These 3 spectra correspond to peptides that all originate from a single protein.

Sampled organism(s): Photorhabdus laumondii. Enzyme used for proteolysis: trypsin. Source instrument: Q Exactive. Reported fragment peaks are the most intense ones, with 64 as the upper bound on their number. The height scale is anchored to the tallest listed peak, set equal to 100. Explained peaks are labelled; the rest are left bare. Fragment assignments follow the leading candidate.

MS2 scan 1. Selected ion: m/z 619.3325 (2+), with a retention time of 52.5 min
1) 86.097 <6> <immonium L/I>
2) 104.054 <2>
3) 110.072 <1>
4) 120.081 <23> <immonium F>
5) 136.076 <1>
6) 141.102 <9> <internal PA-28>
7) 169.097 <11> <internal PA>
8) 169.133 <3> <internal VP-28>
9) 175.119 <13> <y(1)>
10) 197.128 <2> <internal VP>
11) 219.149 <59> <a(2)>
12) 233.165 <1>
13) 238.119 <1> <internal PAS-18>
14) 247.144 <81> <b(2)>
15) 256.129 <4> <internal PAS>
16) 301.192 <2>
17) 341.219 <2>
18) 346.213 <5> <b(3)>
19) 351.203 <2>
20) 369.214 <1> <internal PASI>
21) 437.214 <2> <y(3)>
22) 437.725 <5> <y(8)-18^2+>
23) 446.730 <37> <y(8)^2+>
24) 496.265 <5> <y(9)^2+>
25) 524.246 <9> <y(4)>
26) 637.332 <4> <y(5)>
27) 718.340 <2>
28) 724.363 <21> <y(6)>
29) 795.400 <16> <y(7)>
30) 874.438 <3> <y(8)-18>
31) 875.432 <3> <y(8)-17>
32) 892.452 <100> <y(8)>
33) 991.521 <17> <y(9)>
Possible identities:
#1 FVVPASISFDR | 0.99

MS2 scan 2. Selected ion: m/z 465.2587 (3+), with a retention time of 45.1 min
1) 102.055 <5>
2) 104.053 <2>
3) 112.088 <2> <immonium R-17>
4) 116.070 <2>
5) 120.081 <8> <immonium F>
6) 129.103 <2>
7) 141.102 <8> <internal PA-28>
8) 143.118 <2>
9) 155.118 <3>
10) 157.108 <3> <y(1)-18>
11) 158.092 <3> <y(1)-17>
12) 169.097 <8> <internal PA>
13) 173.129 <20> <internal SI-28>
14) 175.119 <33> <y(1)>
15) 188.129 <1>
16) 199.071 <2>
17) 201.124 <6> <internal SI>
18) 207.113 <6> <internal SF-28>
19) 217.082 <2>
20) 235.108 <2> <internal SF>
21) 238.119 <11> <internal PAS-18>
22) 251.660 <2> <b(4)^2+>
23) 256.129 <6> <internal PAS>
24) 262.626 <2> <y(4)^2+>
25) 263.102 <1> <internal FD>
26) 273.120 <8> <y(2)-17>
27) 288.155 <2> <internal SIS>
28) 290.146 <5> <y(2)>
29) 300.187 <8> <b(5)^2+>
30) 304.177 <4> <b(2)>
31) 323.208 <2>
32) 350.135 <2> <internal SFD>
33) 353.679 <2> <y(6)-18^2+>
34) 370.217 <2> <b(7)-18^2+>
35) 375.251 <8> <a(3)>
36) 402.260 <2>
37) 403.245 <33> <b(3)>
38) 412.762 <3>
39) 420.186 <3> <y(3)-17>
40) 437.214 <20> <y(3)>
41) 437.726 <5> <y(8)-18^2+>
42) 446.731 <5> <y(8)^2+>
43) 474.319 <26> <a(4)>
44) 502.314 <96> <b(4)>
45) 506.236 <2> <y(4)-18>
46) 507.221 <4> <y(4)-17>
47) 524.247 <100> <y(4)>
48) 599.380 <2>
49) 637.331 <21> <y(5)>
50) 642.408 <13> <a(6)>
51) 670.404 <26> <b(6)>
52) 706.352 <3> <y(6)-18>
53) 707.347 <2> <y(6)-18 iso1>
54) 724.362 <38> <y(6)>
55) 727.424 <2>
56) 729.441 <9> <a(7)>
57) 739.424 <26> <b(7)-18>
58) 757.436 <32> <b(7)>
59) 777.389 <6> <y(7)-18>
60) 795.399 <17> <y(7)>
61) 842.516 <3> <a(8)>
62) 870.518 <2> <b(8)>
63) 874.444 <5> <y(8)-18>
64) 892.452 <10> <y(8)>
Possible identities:
#1 RFVVPASISFDR | 0.99

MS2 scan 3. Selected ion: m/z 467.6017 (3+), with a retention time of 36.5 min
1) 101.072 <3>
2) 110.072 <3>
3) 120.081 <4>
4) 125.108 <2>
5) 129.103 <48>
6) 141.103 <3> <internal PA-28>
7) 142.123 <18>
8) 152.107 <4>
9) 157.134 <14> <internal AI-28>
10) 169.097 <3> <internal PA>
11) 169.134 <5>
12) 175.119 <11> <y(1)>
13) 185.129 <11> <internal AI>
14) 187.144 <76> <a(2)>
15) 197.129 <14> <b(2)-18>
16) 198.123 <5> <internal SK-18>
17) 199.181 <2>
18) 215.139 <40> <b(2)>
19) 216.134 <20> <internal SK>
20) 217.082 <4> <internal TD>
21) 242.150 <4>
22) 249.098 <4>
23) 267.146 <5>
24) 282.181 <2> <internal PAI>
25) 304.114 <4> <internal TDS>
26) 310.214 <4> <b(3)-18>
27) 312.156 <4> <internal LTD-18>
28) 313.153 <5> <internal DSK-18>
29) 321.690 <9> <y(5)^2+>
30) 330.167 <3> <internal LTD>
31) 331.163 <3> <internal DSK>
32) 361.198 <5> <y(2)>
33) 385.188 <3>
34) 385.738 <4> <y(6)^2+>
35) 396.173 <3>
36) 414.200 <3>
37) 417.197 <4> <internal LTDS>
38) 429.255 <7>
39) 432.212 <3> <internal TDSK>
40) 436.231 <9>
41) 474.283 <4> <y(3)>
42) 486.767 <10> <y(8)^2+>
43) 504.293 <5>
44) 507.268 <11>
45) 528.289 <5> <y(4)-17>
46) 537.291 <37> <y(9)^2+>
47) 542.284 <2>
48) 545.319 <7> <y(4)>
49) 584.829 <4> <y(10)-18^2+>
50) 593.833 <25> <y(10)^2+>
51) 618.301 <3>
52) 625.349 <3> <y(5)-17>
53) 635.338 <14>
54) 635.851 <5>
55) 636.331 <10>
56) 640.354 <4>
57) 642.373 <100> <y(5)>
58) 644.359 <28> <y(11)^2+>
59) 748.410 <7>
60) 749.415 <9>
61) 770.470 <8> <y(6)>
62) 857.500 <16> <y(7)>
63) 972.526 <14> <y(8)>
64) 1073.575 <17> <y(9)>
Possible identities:
#1 ITLTDSKPAIWR | 0.99

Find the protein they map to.
Plasmid pRiA4b ORF-3 family protein (GPY51_19685, A0A6L9JT62).

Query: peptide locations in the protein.
ITLTDSKPAIWR (10-21), RFVVPASISFDR (22-33), FVVPASISFDR (23-33).

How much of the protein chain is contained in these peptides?
Coverage by residue: 24 of 204 (12%).